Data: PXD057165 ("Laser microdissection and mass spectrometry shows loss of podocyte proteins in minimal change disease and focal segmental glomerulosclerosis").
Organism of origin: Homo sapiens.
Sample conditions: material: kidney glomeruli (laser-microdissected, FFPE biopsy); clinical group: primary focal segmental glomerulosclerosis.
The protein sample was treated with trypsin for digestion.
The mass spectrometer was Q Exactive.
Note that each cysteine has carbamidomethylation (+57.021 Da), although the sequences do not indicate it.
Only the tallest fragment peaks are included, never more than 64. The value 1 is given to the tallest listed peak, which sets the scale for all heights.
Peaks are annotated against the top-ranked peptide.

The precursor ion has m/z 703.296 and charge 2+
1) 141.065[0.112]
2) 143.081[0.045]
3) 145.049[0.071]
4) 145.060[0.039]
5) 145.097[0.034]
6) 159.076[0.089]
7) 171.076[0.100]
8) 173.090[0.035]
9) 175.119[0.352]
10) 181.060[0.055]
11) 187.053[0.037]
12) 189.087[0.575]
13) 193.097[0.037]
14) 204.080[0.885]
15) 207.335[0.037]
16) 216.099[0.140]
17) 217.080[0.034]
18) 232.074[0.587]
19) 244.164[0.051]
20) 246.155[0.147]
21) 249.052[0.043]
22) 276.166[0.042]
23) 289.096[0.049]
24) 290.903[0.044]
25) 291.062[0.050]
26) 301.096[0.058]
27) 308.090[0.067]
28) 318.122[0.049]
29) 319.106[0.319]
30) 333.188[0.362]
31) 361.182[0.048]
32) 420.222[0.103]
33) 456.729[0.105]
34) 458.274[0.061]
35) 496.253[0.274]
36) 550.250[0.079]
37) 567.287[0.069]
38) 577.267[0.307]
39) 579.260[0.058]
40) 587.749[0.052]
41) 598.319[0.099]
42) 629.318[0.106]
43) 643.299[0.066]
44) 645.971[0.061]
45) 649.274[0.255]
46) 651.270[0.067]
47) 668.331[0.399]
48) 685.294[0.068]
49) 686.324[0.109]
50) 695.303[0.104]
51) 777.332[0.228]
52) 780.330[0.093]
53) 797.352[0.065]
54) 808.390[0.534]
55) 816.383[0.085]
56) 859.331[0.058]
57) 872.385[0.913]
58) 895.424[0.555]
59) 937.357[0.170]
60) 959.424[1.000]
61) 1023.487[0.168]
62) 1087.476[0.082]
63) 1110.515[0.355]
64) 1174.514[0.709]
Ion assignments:
  141.065 internal AS-H2O
  145.060 internal SG
  145.097 internal TA-CO
  159.076 internal AS
  173.090 internal TA
  175.119 y1
  204.080 a2
  216.099 internal SQ
  232.074 b2
  276.166 y2
  301.096 b3-H2O
  319.106 b3
  333.188 y3
  496.253 y4
  567.287 y5
  668.331 y6
  797.352 y7-H2O
  808.390 y8-CH4SO
  872.385 y8
  895.424 y9-CH4SO
  959.424 y9
  1023.487 y10-CH4SO
  1087.476 y10
  1110.515 y11-CH4SO
  1174.514 y11
Putative peptide: CASQSGM[Oxidation]TAYGTR (99%)
Modified residues: oxidation on M7
Formula: C54H88N18O22S2
Bonds covered: 10 of 12
Organism: Homo sapiens
Observed mass: 1404.577 Da